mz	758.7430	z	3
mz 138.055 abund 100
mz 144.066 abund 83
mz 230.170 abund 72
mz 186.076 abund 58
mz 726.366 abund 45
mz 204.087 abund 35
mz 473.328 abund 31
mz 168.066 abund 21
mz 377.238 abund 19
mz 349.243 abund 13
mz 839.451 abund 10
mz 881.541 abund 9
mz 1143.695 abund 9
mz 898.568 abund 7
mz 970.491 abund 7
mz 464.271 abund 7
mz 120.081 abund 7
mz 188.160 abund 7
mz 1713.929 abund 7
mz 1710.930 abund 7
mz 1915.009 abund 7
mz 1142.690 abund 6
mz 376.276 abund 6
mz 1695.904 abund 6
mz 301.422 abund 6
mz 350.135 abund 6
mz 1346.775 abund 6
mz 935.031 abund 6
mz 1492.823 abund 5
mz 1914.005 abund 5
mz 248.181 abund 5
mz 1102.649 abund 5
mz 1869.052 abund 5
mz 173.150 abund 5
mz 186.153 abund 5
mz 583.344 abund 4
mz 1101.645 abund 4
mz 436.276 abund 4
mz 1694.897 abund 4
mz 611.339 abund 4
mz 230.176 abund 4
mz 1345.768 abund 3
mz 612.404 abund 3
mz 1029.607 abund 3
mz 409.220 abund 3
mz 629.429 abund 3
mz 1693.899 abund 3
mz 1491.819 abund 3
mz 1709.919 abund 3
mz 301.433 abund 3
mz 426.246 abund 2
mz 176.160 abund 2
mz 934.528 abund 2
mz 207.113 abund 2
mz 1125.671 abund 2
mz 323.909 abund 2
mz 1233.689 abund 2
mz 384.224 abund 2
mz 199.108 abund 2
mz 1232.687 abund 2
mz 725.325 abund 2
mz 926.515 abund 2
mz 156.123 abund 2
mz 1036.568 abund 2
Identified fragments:
  376.276 y1 +K[TMT6plex]
  473.328 y2 +P
  629.429 y3 +R
  898.568 y6 +PTA
  1029.607 y7 +M
  1142.690 y8 +I
  1491.819 y11 +SFD
  377.238 b1 +[TMT6plex]-F
  464.271 b2 +S
  611.339 b3 +F
  726.366 b4 +D
  839.451 b5 +I
  970.491 b6 +M
  612.404 y3-NH3
  881.541 y6-NH3
  1125.671 y8-NH3
  349.243 a1
  436.276 a2
  583.344 a3
  138.055 HexNAc fragment
  144.066 HexNAc fragment
  168.066 HexNAc-2H2O
  186.076 HexNAc-H2O
  204.087 HexNAc
  934.528 Y0++
  199.108 PT internal
  350.135 SFD internal
  426.246 PTAR internal
  120.081 immonium F
  230.170 tag ion
  1143.695 y8 iso1
  1492.823 y11 iso1
Sequence: [TMT6plex]-FSFDIMPTARPK[TMT6plex] plus O-linked sugar of composition HexNAc2 (+406.159 Da), site not determined
How sure: fairly confident
Not ruled out: none found
Neutral mass: 2273.207 Da

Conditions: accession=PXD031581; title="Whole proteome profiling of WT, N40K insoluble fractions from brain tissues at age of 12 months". Species: Mus musculus. Hippocampus extracted with RIPA; insoluble pellet in 8 M urea/2% SDS, in-gel digestion, TMT labeling, basic pH RP-HPLC into 80 fractions, 2.5 h C18 nanoLC gradient, Q Exactive HF data-dependent MS/MS. Experimental condition: run type: fraction series; material: hippocampus; time: 12 months of age; extract: RIPA-insoluble fraction (8 M urea, 2% SDS); tmt mix: wild type and N40K transgenic; fraction: 32. Digestion: trypsin. Peptides were fragmented with HCD and the spectra were recorded on Q Exactive HF.